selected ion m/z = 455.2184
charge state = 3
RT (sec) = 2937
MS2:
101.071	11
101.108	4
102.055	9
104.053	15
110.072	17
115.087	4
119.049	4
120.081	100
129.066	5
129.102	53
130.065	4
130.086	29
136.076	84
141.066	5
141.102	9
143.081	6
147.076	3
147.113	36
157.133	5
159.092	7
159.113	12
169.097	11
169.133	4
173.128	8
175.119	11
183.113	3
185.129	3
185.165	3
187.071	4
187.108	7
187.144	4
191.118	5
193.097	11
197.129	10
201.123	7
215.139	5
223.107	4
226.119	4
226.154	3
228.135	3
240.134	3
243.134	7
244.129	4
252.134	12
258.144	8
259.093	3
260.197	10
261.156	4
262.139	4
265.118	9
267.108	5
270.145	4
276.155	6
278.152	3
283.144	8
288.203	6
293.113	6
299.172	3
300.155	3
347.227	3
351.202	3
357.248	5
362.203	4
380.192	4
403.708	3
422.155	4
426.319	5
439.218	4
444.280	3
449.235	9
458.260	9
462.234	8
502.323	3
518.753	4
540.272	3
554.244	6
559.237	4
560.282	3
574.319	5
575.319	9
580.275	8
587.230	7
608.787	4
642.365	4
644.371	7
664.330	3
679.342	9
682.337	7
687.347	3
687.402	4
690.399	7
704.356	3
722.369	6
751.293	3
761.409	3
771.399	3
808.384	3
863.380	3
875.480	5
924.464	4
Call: FYEEIKDYEK
ID confidence: 0.99
Chemical formula: C64H90N12O21
Mass error: -0.7 ppm
Share of listed intensity explained: 44%
Bonds covered: 7 of 9
Peaks accounted for: {"immonium K": 101.108, "immonium E": 102.055, "immonium F": 120.081, "y1-H2O": 129.102, "y1-NH3": 130.086, "immonium Y": 136.076, "y1": 147.113, "y2-H2O": 258.144, "y2": 276.155, "a2": 283.144, "internal YEE": 422.155, "y3": 439.218, "y4": 554.244, "y9^2": 608.787, "y5-H2O": 664.330, "y5": 682.337, "y7": 924.464}

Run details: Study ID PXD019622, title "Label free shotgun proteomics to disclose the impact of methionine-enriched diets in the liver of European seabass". The sample analysed here came from Dicentrarchus labrax. Conditions of this sample: material: liver; time: 85 days of feeding. Peptides were produced with trypsin as the protease. The data come from Q Exactive.